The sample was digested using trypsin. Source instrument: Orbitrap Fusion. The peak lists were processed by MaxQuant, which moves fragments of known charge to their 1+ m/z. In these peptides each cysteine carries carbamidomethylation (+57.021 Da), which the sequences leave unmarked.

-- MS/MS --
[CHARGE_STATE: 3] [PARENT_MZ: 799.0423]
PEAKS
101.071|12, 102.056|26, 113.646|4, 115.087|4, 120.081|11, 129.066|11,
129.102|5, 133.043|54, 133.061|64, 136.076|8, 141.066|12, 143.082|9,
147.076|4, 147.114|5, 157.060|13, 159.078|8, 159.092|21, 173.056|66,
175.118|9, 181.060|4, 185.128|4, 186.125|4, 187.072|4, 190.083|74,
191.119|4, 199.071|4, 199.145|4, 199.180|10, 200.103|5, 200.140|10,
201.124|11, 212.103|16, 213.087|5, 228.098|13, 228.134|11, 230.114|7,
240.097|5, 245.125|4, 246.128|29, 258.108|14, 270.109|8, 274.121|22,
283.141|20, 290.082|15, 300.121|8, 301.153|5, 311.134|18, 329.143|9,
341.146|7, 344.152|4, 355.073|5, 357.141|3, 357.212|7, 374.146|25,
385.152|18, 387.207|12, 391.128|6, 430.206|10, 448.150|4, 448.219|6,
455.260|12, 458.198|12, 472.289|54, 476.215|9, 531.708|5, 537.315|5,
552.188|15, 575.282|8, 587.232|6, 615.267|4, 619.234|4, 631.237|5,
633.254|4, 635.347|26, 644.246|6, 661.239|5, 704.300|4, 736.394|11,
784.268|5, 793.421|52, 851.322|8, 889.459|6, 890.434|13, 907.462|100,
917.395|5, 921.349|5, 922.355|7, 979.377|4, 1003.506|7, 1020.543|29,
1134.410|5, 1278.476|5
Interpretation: EGAAFVEDNEQNALNGTYPLSR
Certainty: 99%
Alternatives: none close
Molecular formula: C102H155N29O38
Matched intensity: 40%
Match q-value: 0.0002
Order not shown by the fragments: E1-G2, E7-A13, P19-S21
Fragment annotation: 907.462 is y8; 472.289 is y4; 793.421 is y7; 1020.543 is y9; 635.347 is y5; 102.056 is a1; 311.134 is b4-H2O; 258.108 is b3; 890.434 is y8-NH3; 101.071 is imm(Q); 455.260 is y4-NH3; 458.198 is b5-H2O; 736.394 is y6; 120.081 is imm(F); 228.134 is y4-NH3++; 175.118 is y1; 329.143 is b4; 476.215 is b5; 159.078 is a2; 575.282 is b6; 136.076 is imm(Y); 230.114 is a3; 1003.506 is y9-NH3; 889.459 is y8-H2O; 448.219 is a5; 240.097 is b3-H2O; 200.103 is internal-GAA; 245.125 is y2-NH3; 187.072 is b2